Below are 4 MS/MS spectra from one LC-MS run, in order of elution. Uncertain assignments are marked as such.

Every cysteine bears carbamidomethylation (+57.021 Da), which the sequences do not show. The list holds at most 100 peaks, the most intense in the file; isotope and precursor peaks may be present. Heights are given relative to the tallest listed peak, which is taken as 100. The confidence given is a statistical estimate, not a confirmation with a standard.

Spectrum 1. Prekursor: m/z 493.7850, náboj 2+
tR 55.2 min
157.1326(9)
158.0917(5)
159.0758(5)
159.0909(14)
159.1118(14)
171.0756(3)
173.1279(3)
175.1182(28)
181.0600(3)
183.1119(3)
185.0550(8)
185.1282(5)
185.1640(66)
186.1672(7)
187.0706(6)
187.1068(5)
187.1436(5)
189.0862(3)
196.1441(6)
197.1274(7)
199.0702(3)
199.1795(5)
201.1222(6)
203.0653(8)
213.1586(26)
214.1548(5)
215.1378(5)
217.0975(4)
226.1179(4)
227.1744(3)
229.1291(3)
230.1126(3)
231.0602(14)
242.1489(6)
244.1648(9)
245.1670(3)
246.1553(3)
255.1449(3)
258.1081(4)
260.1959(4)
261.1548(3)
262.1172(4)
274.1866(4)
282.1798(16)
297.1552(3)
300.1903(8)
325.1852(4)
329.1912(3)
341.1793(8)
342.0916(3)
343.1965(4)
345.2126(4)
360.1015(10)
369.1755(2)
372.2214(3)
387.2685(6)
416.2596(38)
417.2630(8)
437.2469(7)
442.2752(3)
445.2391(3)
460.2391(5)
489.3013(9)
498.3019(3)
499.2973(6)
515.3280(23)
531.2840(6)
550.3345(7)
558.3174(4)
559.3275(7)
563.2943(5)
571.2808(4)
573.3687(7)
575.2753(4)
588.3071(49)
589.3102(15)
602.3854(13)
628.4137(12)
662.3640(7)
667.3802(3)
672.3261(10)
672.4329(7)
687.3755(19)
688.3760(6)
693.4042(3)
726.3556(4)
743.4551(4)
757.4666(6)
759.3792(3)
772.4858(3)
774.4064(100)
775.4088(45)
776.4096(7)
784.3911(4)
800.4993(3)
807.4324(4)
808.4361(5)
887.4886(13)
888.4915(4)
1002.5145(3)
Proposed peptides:
1) VLSVGDGIAR (99%)
Identified fragments: 157.1326 -> int. IA-CO, 158.0917 -> y1-NH3, 159.1118 -> int. SV-CO, 173.1279 -> int. LS-CO, 175.1182 -> y1, 183.1119 -> int. LS-H2O, 185.1282 -> int. IA, 185.1640 -> a2, 186.1672 -> a2 M+1, 187.1068 -> int. SV, 201.1222 -> int. LS, 213.1586 -> b2, 229.1291 -> y2-NH3, 242.1489 -> int. GIA, 246.1553 -> y2, 282.1798 -> b3-H2O, 300.1903 -> b3, 416.2596 -> y4, 417.2630 -> y4 M+1, 531.2840 -> y5, 571.2808 -> y6-NH3, 588.3071 -> y6, 589.3102 -> y6 M+1, 687.3755 -> y7, 688.3760 -> y7 M+1, 774.4064 -> y8, 775.4088 -> y8 M+1, 776.4096 -> y8 M+2, 887.4886 -> y9, 888.4915 -> y9 M+1

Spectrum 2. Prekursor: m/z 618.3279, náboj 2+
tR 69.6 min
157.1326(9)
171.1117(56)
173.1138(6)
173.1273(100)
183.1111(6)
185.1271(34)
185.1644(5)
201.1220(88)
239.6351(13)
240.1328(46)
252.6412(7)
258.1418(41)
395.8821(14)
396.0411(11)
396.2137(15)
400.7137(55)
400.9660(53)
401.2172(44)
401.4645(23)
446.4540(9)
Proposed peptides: not identified

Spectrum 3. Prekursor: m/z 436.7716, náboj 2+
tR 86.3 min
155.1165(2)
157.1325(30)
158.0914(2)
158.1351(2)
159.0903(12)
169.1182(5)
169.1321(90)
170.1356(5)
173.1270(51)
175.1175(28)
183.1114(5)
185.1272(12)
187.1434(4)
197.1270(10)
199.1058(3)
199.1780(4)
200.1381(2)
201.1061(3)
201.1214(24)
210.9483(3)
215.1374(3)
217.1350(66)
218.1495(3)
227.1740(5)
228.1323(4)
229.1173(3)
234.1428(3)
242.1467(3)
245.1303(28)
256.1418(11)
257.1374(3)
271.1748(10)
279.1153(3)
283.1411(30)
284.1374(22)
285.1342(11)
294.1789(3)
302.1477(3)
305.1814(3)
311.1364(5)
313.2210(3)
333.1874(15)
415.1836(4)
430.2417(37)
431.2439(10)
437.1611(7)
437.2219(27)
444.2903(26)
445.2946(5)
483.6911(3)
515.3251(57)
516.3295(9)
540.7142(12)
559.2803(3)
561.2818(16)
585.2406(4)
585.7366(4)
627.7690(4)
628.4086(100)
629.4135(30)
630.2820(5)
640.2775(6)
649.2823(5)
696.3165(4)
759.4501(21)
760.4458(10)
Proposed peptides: no confident match

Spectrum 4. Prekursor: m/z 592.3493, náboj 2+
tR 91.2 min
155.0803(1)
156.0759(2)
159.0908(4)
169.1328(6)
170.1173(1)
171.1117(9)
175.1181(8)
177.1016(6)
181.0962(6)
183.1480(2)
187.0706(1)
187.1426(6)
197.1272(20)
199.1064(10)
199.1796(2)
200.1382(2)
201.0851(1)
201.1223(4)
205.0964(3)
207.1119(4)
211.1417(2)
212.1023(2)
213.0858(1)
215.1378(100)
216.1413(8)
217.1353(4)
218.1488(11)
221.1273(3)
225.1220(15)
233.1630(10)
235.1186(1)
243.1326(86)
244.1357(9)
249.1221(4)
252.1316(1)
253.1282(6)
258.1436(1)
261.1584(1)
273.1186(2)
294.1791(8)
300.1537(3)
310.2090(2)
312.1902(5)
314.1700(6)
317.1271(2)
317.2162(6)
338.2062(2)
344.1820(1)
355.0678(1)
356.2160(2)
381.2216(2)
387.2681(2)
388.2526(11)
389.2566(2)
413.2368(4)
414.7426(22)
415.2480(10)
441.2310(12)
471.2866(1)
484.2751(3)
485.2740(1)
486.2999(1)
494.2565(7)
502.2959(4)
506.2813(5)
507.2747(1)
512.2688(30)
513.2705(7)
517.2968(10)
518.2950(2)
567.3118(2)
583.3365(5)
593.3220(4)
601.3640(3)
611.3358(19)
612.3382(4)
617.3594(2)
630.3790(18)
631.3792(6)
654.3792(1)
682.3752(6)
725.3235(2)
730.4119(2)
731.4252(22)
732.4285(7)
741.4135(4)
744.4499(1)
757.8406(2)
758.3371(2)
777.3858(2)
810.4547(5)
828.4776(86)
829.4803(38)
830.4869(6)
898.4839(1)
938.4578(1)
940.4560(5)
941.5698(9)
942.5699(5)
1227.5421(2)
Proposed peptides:
1) ELLPTLEAVAK (98%)
Identified fragments: 171.1117 -> int. AV, 181.0962 -> int. PT-H2O, 183.1480 -> int. LP-CO, 199.1064 -> int. PT, 200.1382 -> y2-H2O, 201.0851 -> int. EA, 201.1223 -> y2-NH3, 211.1417 -> int. LP, 215.1378 -> a2, 216.1413 -> a2 M+1, 218.1488 -> y2, 225.1220 -> b2-H2O, 243.1326 -> b2, 244.1357 -> b2 M+1, 294.1791 -> int. LPT-H2O, 300.1537 -> int. EAV, 312.1902 -> int. LPT, 314.1700 -> int. LEA, 317.2162 -> y3, 338.2062 -> b3-H2O, 344.1820 -> int. TLE, 356.2160 -> b3, 388.2526 -> y4, 389.2566 -> y4 M+1, 413.2368 -> int. LEAV, 414.7426 -> y8++, 415.2480 -> y8++ M+1, 441.2310 -> int. PTLE, 471.2866 -> y9++, 512.2688 -> int. PTLEA, 513.2705 -> int. PTLEA M+1, 517.2968 -> y5, 518.2950 -> y5 M+1, 583.3365 -> precursor-H2O++, 611.3358 -> int. PTLEAV, 612.3382 -> int. PTLEAV M+1, 630.3790 -> y6, 631.3792 -> y6 M+1, 731.4252 -> y7, 732.4285 -> y7 M+1, 828.4776 -> y8, 829.4803 -> y8 M+1, 830.4869 -> y8 M+2, 941.5698 -> y9, 942.5699 -> y9 M+1

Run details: Cleavage enzyme: trypsin. These spectra were measured on Q Exactive.